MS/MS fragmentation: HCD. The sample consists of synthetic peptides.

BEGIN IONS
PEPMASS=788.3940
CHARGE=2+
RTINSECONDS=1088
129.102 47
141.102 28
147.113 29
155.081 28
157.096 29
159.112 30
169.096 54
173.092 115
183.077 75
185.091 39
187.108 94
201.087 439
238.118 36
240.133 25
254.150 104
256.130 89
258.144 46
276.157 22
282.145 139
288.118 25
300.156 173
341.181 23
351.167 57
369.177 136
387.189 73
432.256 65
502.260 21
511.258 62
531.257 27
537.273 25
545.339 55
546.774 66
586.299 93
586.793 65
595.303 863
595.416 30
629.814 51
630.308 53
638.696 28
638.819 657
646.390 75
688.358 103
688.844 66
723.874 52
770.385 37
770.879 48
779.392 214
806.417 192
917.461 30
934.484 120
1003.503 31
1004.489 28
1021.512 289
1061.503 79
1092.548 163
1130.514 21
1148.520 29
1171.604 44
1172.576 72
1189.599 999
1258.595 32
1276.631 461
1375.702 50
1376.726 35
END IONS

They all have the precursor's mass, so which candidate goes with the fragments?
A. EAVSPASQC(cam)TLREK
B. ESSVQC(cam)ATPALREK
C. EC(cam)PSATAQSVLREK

Option A: EAVSPASQC(cam)TLREK.

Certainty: near certain, 99%
Marked peaks: {"y10": 1189.599, "y10^2+": 595.303, "y11^2+": 638.819, "y11": 1276.631, "b2": 201.087, "y8": 1021.512, "prec-H2O^2+": 779.392, "y6": 806.417, "b3": 300.156, "y9": 1092.548, "b3-H2O": 282.145, "b4-H2O": 369.177, "y7": 934.484, "a2": 173.092, "y12^2+": 688.358, "VS internal": 187.108, "y10-H2O^2+": 586.299, "SPA internal": 256.130, "y5": 646.390, "b2-H2O": 183.077, "b4": 387.189, "y10-NH3": 1172.576, "y9^2+": 546.774, "y10-NH3^2+": 586.793, "y3": 432.256, "y8^2+": 511.258, "y4": 545.339, "PA internal": 169.096, "y11-NH3^2+": 630.308, "y13^2+": 723.874, "y11-H2O^2+": 629.814, "y12": 1375.702, "y1-H2O": 129.102, "y2-H2O": 258.144, "SP internal": 185.091, "SPA-H2O internal": 238.118, "y8-H2O": 1003.503, "VS-CO internal": 159.112, "y7-NH3": 917.461, "y1": 147.113, "SP-CO internal": 157.096, "y8-NH3": 1004.489, "PA-CO internal": 141.102, "b6-H2O": 537.273, "y2": 276.157, "y8-H2O^2+": 502.260}